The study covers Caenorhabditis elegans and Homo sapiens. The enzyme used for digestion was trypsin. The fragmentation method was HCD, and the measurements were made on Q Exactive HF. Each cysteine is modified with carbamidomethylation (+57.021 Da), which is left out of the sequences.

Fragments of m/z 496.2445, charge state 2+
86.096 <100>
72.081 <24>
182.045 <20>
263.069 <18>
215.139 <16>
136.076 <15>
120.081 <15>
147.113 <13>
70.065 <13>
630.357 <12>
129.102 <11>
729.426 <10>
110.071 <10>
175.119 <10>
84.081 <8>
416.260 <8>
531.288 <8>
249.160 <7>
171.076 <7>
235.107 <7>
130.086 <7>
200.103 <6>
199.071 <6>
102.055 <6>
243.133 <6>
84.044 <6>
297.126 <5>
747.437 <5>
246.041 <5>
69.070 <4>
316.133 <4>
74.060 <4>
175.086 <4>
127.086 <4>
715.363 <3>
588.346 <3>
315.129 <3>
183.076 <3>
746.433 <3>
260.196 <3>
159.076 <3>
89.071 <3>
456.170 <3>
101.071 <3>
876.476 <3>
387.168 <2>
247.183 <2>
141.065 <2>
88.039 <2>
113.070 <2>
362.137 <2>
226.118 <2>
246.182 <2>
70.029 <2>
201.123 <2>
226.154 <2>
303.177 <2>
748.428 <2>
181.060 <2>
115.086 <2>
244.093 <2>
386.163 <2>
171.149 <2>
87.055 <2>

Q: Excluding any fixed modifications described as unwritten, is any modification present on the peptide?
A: Yes, oxidation on M2.

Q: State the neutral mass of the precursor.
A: 990.474 Da, from (m/z − 1.00728) × 2.

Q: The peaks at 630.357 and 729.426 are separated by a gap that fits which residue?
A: The interval measures 99.069 and matches valine (V), residue mass 99.068.

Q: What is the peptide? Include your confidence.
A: DM(+15.99)VVDIQR
Estimated confidence: 0.99

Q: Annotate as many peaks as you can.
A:
  175.119 y1
  303.177 y2
  416.260 y3
  531.288 y4
  630.357 y5
  729.426 y6
  263.069 b2
  362.137 b3
  199.071 b2-CH4SO
  88.039 a1
  72.081 imm(V)
  84.044 imm(Q-NH3)
  86.096 imm(L/I)
  101.071 imm(Q)

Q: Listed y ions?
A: y1, y2, y3, y4, y5 and y6.

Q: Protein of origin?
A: Nuclear migration protein nudC (NUDC, Q9Y266, Homo sapiens), residues 197 to 204.

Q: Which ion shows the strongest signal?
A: The peak at m/z 86.096 belongs to imm(L/I), i.e. the immonium ion of leucine or isoleucine.

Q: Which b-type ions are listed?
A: b2 and b3.